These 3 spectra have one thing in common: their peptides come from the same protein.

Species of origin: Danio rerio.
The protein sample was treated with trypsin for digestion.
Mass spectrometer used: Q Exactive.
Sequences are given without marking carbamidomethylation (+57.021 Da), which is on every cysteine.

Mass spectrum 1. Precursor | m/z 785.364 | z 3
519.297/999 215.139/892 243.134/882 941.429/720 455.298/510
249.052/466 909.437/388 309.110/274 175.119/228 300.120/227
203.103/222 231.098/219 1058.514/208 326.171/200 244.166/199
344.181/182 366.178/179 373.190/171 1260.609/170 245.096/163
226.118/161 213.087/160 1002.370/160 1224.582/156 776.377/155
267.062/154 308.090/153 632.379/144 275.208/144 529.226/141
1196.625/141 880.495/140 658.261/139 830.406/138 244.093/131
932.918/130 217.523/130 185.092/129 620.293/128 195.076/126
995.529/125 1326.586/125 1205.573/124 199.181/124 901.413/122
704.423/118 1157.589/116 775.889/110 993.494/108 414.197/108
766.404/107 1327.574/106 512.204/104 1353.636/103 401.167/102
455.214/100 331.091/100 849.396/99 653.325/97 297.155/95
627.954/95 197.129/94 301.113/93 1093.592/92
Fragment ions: 215.14 a2; 243.13 b2; 275.21 y2; 300.12 int. PSD; 326.17 b3-H2O; 344.18 b3; 373.19 int. PM(+15.99)K; 401.17 int. PSDT; 455.21 b4-H2O; 455.30 y4-CH4SO; 519.30 y4; 529.23 int. PSDTQ; 632.38 y5; 849.40 y14²⁺; 880.50 y7; 909.44 y16-CH4SO²⁺; 932.92 y16-NH3²⁺; 941.43 y16²⁺; 995.53 y8; 1224.58 y10; 1353.64 y11
ID: IETEPSDTQENDDFTLPM(+15.99)KK
Estimated probability: 99%
Alternatives: none in contention

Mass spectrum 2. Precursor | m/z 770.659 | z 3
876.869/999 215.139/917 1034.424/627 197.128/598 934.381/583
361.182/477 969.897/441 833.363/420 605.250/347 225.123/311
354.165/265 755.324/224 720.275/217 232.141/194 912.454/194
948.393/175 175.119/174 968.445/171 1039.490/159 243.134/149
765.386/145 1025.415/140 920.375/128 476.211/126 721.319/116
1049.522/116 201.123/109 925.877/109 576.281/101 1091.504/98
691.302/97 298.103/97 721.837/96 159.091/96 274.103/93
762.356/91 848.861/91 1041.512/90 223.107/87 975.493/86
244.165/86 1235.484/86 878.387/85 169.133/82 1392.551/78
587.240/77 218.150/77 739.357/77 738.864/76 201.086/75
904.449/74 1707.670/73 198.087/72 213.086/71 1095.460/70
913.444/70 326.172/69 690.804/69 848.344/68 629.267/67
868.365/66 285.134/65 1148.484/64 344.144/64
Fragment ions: 175.12 y1; 201.09 int. EA; 215.14 a2; 225.12 b2-H2O; 232.14 y2; 243.13 b2; 344.14 int. DLD; 354.17 b3-H2O; 361.18 y3; 476.21 y4; 587.24 y5-H2O; 605.25 y5; 690.80 y11²⁺; 691.30 y11²⁺ isotope; 720.28 y6; 755.32 y12²⁺; 833.36 y7; 848.34 y14²⁺; 868.37 y15-NH3²⁺; 876.87 y15²⁺; 925.88 y16-NH3²⁺; 934.38 y16²⁺; 948.39 y8; 969.90 y17²⁺; 1025.42 y18-H2O²⁺; 1034.42 y18²⁺; 1095.46 y9
ID: EIEADGGEEREFDLDEDEGR
Estimated probability: 99%
Alternatives: none in contention

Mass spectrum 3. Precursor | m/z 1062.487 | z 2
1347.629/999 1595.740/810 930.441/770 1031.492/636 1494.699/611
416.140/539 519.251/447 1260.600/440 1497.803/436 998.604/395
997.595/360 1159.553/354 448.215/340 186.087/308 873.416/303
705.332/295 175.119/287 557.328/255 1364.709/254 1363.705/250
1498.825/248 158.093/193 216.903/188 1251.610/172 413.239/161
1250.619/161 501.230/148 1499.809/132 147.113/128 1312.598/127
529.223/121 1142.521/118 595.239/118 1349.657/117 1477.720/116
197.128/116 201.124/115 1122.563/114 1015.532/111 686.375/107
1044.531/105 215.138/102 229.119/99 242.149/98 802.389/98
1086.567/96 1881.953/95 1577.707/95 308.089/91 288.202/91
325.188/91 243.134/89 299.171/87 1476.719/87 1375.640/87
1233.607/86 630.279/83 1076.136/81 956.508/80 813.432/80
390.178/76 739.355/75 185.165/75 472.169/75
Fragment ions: 158.09 a2; 175.12 y1; 186.09 b2; 197.13 int. IT-H2O; 201.12 int. DI-CO; 215.14 int. IT; 229.12 int. DI; 416.14 b4; 448.22 y4; 501.23 a5; 519.25 y5; 529.22 b5; 630.28 b6; 705.33 y6; 873.42 y8; 930.44 y9; 1031.49 y10; 1142.52 y11-NH3; 1159.55 y11; 1260.60 y12; 1347.63 y13; 1494.70 y14; 1595.74 y15
ID: NADDITFSTQTGPAWAGSER
Estimated probability: 99%
Alternatives: none in contention

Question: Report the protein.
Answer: Eukaryotic translation initiation factor 2 subunit 2 (eif2s2, Q6NY78).

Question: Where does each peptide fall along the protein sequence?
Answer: EIEADGGEEREFDLDEDEGR (43-62), IETEPSDTQENDDFTLPMKK (102-121), NADDITFSTQTGPAWAGSER (147-166).

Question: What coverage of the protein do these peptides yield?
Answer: 60 of 327 residues covered (18%).